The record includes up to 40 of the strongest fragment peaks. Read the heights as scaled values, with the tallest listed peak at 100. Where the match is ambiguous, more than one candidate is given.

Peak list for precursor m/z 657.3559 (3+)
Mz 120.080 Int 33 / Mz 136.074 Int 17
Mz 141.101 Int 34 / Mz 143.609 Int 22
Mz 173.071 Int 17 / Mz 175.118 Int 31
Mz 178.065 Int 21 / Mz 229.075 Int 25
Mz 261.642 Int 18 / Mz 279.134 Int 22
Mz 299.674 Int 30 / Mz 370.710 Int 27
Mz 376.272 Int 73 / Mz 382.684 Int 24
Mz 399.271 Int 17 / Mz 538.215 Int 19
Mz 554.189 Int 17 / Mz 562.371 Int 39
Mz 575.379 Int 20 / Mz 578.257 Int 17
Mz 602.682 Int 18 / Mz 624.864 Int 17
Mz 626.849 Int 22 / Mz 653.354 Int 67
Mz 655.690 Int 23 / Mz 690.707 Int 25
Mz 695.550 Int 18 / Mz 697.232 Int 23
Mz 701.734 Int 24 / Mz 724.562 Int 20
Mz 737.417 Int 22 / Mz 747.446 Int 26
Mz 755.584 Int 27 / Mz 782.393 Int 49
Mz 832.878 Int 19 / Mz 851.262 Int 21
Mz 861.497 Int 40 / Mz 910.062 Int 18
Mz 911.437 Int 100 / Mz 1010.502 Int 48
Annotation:
y1+ 376.272
y3+ 562.371
y5+ 747.446
y6+ 861.497
b3+ 653.354
b4+ 782.393
b5+ 911.437
b6+ 1010.502
imm Y 136.074
Peptide candidates:
1) [TMT6plex]-M[Oxidation]LYEEVVNGQSVK[TMT6plex] | confident
PTMs: a TMT 6/10/11-plex tag on the N-terminus, oxidation on M1 and a TMT 6/10/11-plex tag on K13 | Chemical formula: C81[13C]8H146N18[15N]2O27S | Theoretical neutral mass: 1969.0596 Da | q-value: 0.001 | Source protein: DNA topoisomerase 1 (HaLaN_21508, A0A699ZYN6) | Measured neutral mass: 1969.046 Da

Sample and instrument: EVs isolated from culture medium; proteins extracted with an exosome protein kit, reduced with DTT, alkylated with iodoacetamide, trypsin digested, C18 desalted, TMT labelled, HPLC fractionated, LC-MS/MS, MaxQuant. The sample: organism: Haematococcus pluvialis; material: extracellular vesicles from culture medium; treatment: high light (350 µmol/m2/s) and sodium acetate (45 mM) stress; extract: exosome protein extraction kit, tryptic peptides; method: TMT labelling, HPLC fractionation, LC-MS/MS. Proteins were digested with trypsin.